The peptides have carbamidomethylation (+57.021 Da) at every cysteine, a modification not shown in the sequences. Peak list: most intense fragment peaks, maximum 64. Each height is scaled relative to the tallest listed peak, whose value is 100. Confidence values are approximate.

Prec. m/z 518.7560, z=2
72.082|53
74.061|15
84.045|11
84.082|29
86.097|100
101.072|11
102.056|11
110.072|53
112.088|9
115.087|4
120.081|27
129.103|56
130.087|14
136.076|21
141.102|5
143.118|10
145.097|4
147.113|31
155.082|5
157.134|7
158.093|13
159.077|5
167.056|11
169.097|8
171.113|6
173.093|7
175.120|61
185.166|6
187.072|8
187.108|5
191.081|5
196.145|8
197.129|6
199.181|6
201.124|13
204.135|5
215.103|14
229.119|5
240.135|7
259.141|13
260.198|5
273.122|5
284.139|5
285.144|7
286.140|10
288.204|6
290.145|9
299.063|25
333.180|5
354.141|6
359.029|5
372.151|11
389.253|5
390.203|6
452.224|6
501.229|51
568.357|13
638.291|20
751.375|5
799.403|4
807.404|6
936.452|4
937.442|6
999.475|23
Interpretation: VDALGEGGYR 99%
PTMs: none; Molecular formula: C44H69N13O16; Precursor mass error: -1.0 ppm; Intensity explained: 37%; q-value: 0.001; Source protein: Endonuclease (SRIMR7_05095, A0ABY3YU20); Location: 81-90; Measured neutral mass: 1035.497 Da; Residues whose order the peaks leave open: G5-E6, G7-Y9
Ions assigned: 72.082 is imm V; 84.045 is imm E-H2O; 86.097 is imm L/I; 102.056 is imm E; 112.088 is imm R-NH3; 136.076 is imm Y; 158.093 is y1-NH3; 175.120 is y1; 187.108 is a2; 215.103 is b2; 286.140 is b3; 452.224 is y4; 638.291 is y6; 751.375 is y7; 937.442 is y9

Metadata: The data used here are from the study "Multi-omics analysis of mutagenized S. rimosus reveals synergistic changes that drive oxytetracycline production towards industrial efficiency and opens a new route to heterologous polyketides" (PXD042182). The analysed material came from Streptomyces rimosus subsp. rimosus. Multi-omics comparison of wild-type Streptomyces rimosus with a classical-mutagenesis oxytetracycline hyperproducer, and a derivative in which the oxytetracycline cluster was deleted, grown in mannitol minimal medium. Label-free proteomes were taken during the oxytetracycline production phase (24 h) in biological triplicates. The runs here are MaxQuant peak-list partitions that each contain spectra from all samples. Experimental condition: material: cells. Protease used: trypsin. The spectra were recorded on Q Exactive HF. The peak lists were processed by MaxQuant, which moves fragments of known charge to their 1+ m/z.